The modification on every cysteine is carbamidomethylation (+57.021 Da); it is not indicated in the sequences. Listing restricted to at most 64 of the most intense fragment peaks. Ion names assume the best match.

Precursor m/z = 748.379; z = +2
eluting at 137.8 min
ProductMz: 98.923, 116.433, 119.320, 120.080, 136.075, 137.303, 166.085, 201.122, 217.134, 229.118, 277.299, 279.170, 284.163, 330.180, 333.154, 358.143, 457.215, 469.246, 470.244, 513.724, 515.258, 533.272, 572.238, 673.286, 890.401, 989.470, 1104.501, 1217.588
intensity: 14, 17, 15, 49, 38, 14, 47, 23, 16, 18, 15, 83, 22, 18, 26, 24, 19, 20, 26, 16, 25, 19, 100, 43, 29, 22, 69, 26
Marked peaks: 166.085 = y1 | 279.170 = y2 | 333.154 = b3 | 533.272 = b5 | 890.401 = b8 | 989.470 = b9 | 1104.501 = b10 | 1217.588 = b11 | 515.258 = b5-H2O | 201.122 = int. VT | 229.118 = int. EV | 358.143 = int. PME | 572.238 = int. PMEVD | 120.080 = immonium F
Proposed sequence: FGQVTPMEVDILF
Confidence in the match: very strong, 99%
Modifications: none
Formula: C70H106N14O20S
Calculated monoisotopic mass: 1494.7429 Da
Explained intensity: 66%
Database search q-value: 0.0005
From protein: Electrogenic aspartate/glutamate antiporter SLC25A13, mitochondrial (SLC25A13, Q9UJS0)
Residues: 261-273
Protein's organism: Homo sapiens
Cleavage: one end was not made by the enzyme
Residues the ladder does not order: F1-Q3, V4-T5, P6-E8

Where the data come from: Biological source: Homo sapiens. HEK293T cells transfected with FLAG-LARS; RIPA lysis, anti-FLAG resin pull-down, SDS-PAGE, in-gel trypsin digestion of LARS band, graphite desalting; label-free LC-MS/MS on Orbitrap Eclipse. Sample details: strain: HEK293T; material: cells; genotype: overexpression of FLAG-tagged LARS; extract: anti-FLAG affinity purification, in-gel digest of LARS band. Cleavage enzyme: trypsin. Instrument: Orbitrap Eclipse.